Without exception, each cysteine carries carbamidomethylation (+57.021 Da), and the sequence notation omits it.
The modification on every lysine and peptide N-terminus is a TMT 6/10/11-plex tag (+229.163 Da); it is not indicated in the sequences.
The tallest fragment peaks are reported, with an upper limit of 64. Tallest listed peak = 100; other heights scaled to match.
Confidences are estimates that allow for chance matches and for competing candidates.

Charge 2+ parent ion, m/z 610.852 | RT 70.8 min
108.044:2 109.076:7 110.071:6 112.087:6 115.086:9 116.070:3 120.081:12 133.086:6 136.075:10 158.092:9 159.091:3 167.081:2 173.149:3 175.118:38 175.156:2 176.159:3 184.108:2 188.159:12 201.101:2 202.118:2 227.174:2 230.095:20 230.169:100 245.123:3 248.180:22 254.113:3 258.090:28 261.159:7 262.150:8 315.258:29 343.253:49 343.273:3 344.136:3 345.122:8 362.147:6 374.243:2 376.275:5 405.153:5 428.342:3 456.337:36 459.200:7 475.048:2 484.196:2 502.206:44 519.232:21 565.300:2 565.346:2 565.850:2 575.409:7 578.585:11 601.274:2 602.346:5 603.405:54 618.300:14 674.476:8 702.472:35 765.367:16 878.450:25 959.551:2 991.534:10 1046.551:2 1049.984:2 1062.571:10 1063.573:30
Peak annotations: 175.118 -> y1 +R, 262.150 -> y2 +S, 519.232 -> y4 +PC, 618.300 -> y5 +V, 765.367 -> y6 +F, 878.450 -> y7 +L, 343.253 -> b1 +L, 456.337 -> b2 +L, 603.405 -> b3 +F, 702.472 -> b4 +V, 959.551 -> b6 +PC, 158.092 -> y1-NH3, 245.123 -> y2-NH3, 405.153 -> y3-NH3, 502.206 -> y4-NH3, 601.274 -> y5-NH3, 315.258 -> a1, 428.342 -> a2, 575.409 -> a3, 674.476 -> a4, 230.095 -> internal PC-CO, 258.090 -> internal PC, 261.159 -> internal LF, 345.122 -> internal PCS, 112.087 -> Imm-R-NH3, 120.081 -> Imm-F, 230.169 -> whole tag
Putative IDs:
1) LLFVPCSR, confident
Modifications: only the fixed ones | Formula: C53[13C]4H94N13[15N]O13S | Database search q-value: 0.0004 | Species: Mus musculus | Observed mass: 1219.689 Da | Stretches of unproven order: P5-C6

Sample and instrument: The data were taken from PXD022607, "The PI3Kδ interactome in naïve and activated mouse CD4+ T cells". Sample origin: Mus musculus. Recorded for this sample: material: CD4+ T cell blasts; extract: streptavidin affinity purification; mixed: p110δ-AviTag vs control pull-down, unstimulated vs TCR-stimulated. Peptides were generated by digestion with trypsin. Precursors were fragmented using HCD; instrument: Q Exactive Plus.